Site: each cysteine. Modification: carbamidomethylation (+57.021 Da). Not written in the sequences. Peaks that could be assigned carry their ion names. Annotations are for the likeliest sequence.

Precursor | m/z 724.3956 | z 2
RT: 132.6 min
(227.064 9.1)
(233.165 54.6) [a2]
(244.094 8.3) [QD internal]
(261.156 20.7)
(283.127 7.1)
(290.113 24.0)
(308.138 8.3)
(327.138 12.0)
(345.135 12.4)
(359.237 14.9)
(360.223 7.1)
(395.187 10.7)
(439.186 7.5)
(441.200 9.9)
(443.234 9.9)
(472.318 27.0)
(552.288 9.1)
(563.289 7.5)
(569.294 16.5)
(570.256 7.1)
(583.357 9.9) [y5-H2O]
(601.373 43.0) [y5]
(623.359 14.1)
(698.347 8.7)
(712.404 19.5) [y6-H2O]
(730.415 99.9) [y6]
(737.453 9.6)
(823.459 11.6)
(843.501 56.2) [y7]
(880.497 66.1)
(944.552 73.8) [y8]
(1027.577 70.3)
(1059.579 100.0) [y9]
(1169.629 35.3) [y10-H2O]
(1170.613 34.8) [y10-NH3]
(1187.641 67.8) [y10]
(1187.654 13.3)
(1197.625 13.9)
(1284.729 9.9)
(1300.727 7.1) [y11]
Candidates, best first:
- FLQDTIEEIALR - 0.99
Elemental formula: C65H106N16O21
Intensity explained: 58%
Precursor neutral mass: 1446.777 Da

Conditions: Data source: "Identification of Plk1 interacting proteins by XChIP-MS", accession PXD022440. Species of origin: Xenopus laevis. Digestion was done with trypsin. Instrument | TripleTOF 4600.